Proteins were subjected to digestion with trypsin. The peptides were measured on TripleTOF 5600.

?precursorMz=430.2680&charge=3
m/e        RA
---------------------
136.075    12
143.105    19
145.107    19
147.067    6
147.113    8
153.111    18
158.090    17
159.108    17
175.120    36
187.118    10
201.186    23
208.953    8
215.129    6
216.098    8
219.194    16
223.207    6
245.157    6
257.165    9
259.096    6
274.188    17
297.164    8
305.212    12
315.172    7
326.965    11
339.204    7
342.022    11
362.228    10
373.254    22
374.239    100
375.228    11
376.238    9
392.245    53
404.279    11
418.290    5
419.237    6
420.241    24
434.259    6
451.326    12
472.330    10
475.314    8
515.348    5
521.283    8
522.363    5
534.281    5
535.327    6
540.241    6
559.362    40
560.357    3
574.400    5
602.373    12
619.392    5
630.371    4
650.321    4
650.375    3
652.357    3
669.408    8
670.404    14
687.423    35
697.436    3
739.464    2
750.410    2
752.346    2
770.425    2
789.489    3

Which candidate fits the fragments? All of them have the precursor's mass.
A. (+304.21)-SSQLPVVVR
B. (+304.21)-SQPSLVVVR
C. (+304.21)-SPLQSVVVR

C. Matched b and y ions per candidate: 5 for A, 5 for B and 8 for C.

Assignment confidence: secure, 99%
Explained peaks:
158.09	y1-NH3+
175.12	y1+
257.17	y2-NH3+
274.19	y2+
305.21	tag ion
339.20	internal-PLQ
373.25	y3+
392.25	b1+
472.33	y4+
559.36	y5+
602.37	b3+
669.41	y6-H2O+
687.42	y6+